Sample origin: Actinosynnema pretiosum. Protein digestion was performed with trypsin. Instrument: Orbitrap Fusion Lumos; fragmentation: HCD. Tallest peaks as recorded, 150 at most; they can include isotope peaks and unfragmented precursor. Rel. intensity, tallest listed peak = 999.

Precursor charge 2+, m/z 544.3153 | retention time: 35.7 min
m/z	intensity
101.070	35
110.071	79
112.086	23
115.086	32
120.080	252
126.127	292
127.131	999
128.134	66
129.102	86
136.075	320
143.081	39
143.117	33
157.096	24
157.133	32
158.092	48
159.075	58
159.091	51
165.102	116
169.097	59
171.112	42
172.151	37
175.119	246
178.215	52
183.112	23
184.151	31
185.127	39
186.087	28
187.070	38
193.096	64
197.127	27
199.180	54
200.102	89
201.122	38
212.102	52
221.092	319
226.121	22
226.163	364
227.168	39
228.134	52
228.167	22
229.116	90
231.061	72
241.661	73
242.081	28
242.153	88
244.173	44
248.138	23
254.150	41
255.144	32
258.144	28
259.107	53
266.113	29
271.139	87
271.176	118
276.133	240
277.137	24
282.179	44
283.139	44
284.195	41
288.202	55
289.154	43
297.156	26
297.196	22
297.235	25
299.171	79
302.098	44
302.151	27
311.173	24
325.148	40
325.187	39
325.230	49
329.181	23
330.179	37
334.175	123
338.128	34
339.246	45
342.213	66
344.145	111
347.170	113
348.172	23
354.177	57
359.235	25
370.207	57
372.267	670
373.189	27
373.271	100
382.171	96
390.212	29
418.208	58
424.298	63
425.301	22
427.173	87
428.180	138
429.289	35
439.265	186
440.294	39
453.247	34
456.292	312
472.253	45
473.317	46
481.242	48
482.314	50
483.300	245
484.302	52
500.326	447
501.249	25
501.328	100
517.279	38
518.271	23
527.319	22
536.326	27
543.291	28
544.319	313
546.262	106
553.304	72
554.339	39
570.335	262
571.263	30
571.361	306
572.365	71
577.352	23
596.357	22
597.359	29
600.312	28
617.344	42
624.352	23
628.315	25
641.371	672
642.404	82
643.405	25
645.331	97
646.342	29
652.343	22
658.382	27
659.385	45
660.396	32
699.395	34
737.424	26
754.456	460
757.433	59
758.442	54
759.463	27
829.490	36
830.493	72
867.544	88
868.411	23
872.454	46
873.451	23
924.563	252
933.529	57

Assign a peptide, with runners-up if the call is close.
YGLLANPALR
Assignment confidence: 99%

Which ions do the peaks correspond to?
Imm-R-NH3	112.09
Imm-Y	136.08
y1-NH3	158.09
y1	175.12
a2	193.10
b2	221.09
y2-NH3	271.18
internal PAL	282.18
internal ANP	283.14
internal GLL	284.20
y2	288.20
internal LAN	299.17
b3	334.18
y3-NH3	342.21
internal ANPA	354.18
y3	359.24
y4-NH3	439.27
y4	456.29
precursor++	544.32
y5-NH3	553.30
y5	570.34
y6	641.37
y7-NH3	737.42
y7	754.46
y8	867.54
y9	924.56

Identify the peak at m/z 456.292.
m/z 456.292, ion y4, the last 4 residues (PALR), charge 1+.

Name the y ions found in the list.
y1, y2, y3, y4, y5, y6, y7, y8 and y9.

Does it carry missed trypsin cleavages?
No, none.